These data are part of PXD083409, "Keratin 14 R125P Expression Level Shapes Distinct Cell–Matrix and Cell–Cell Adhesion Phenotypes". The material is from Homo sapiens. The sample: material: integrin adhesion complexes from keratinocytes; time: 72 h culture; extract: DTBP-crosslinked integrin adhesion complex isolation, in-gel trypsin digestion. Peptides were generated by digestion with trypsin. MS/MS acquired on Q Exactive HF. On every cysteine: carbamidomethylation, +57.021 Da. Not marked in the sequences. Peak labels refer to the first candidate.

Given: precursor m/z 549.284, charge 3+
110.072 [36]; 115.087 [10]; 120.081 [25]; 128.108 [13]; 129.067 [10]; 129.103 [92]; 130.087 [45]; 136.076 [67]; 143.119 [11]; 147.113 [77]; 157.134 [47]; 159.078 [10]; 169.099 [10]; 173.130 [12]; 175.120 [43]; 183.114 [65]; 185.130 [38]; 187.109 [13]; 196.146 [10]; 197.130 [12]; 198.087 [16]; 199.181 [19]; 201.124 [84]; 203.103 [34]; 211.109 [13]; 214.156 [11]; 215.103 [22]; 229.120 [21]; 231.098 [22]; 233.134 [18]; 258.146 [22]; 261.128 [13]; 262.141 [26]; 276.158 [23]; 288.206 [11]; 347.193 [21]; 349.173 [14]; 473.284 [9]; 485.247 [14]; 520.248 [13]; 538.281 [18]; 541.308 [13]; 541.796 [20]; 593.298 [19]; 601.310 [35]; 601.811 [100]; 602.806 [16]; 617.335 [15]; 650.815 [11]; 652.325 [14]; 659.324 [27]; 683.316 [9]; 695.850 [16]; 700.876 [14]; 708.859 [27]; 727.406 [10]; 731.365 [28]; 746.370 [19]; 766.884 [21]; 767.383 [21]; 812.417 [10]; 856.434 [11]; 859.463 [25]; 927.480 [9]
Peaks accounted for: 129.103 = y1-H2O | 147.113 = y1 | 157.134 = a2 | 130.087 = y1-NH3 | 185.130 = b2 | 731.365 = y13++ | 262.141 = y2 | 767.383 = y14++ isotope | 766.884 = y14++ | 538.281 = y9++ | 695.850 = y12++ | 349.173 = y3 | 652.325 = y11++ | 485.247 = int(EARQ)
Potential peptides:
1. LAASLN[Deamidated]EARQELSDK [0.90]
2. LAASLNEARQ[Deamidated]ELSDK [0.05]
Calculated monoisotopic mass: 1644.8319 Da
Intensity explained: 30%
Bond coverage: 8 of 14
Source protein: Laminin subunit alpha-3 (LAMA3, Q16787)
Measured neutral mass: 1644.830 Da